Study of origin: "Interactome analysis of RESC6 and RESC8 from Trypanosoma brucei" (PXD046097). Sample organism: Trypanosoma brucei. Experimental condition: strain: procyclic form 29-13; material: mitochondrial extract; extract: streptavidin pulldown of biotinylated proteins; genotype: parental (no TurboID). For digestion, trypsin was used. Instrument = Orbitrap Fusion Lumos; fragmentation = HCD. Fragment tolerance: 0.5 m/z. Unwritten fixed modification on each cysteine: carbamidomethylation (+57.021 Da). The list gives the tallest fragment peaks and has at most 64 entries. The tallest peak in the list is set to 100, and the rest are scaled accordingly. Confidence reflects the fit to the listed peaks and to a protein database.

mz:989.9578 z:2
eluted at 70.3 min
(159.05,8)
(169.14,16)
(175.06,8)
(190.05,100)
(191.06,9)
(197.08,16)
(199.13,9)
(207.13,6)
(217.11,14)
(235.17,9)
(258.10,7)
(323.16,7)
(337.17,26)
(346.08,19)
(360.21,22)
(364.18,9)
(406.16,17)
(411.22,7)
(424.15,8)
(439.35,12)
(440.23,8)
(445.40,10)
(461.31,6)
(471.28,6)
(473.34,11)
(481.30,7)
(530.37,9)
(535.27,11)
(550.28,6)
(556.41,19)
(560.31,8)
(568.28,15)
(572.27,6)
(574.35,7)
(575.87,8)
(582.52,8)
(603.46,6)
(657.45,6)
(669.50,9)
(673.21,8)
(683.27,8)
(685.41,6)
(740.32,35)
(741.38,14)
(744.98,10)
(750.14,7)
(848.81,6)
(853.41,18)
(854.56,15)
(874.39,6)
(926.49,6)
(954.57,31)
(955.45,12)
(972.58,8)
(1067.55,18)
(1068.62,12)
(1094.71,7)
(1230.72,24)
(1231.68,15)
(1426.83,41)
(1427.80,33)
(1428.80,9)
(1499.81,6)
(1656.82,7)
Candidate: (+42.01)-M(+15.99)FSEPVYLTIGDEYEK 99%
Modified residues: acetylation on the N-terminus and oxidation on M1 | Elemental formula: C90H131N17O31S | Calculated monoisotopic mass: 1977.8918 Da | Matched intensity: 54% | Bond coverage: 12 of 15 | Precursor neutral mass: 1977.901 Da | Order not fixed by the main ion series: P5-V6, Y14-K16
Interpreted peaks:
439.35 → y3+
568.28 → y4+
683.27 → y5+
740.32 → y6+
853.41 → y7+
954.57 → y8+
1067.55 → y9+
1230.72 → y10+
1426.83 → y12+
190.05 → b1+
337.17 → b2+
424.15 → b3+
258.10 → y2-H2O+
550.28 → y4-H2O+
406.16 → b3-H2O+
535.27 → b4-H2O+
741.38 → y6+ isotope
955.45 → y8+ isotope
1068.62 → y9+ isotope
1231.68 → y10+ isotope
1427.80 → y12+ isotope